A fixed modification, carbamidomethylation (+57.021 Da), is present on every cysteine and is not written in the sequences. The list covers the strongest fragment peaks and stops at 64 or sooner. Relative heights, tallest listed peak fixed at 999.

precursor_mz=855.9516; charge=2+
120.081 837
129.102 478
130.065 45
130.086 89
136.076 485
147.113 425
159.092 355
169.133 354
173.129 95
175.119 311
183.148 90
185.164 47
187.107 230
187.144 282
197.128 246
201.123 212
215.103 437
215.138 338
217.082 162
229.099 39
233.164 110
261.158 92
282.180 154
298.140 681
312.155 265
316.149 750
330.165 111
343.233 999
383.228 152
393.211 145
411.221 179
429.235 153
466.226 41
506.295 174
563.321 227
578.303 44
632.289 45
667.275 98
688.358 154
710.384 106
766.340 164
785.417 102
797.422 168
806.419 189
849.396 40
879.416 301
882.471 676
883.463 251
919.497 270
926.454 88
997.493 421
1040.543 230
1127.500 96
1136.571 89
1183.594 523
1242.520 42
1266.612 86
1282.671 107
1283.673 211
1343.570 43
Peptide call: VDTLVSVAESFGYPVK
Confidence: 0.99
PTMs: none
Formula: C79H123N17O25
Theoretical neutral mass: 1709.8876 Da
Share of listed intensity explained: 66%
Backbone bonds with an ion: 13 of 15
Observed mass: 1709.889 Da
Order taken from the database: S6-V7, P14-V15
Fragment ions: {"147.113": "y1", "343.233": "y3", "506.295": "y4", "563.321": "y5", "710.384": "y6", "797.422": "y7", "926.454": "y8", "997.493": "y9", "1183.594": "y11", "1282.671": "y12", "806.419": "y15++", "215.103": "b2", "316.149": "b3", "429.235": "b4", "129.102": "y1-H2O", "130.086": "y1-NH3", "298.140": "b3-H2O", "411.221": "b4-H2O", "187.107": "a2", "169.133": "int PV-CO", "187.144": "int TL-CO", "197.128": "int PV", "215.138": "int TL", "217.082": "int DT", "312.155": "int DTL-H2O", "330.165": "int DTL", "120.081": "immonium F", "136.076": "immonium Y"}

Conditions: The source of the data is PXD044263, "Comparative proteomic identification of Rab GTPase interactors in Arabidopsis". Sample origin: Arabidopsis thaliana. Protease: trypsin. The experiment used Q Exactive as its mass spectrometer.